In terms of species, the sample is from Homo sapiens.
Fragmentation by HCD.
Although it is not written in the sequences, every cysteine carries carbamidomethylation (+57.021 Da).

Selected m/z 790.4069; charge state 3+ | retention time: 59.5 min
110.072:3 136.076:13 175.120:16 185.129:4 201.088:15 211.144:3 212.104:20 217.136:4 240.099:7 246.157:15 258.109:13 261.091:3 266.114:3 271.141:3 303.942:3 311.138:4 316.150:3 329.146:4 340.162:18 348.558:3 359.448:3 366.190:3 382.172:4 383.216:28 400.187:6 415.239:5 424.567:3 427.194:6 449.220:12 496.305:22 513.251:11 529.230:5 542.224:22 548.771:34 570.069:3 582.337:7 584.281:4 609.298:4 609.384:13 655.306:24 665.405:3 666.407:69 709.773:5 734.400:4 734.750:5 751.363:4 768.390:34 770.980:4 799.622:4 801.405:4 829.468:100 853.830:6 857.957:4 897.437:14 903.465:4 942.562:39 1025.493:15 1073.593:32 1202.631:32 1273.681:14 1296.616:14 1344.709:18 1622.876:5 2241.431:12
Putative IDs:
1. PNQSDLIEQAAEMLYGLIHAR (confidence 0.99)
Intensity explained: 80%; Cleavages seen: 19 of 20; From protein: Casein kinase II subunit beta (CSNK2B, P67870); Protein's organism: Homo sapiens; Neutral mass: 2368.199 Da
Matched peaks: imm H = 110.072 | imm Y = 136.076 | y1 = 175.120 | internal AE = 201.088 | b2 = 212.104 | internal EQ-H2O = 240.099 | y2 = 246.157 | internal EQ = 258.109 | internal EM = 261.091 | internal QAA = 271.141 | internal EQA-H2O = 311.138 | internal SDL = 316.150 | internal EQA = 329.146 | b3 = 340.162 | y3-NH3 = 366.190 | y3 = 383.216 | internal EQAA = 400.187 | y7^2 = 415.239 | b4 = 427.194 | y4 = 496.305 | b5 = 542.224 | y5 = 609.384 | b6 = 655.306 | y6 = 666.407 | b7-NH3 = 751.363 | b7 = 768.390 | y14^2 = 801.405 | y7 = 829.468 | y15^2 = 857.957 | b8 = 897.437 | y8 = 942.562 | b9 = 1025.493 | y9 = 1073.593 | y10 = 1202.631 | y11 = 1273.681 | b12 = 1296.616 | y12 = 1344.709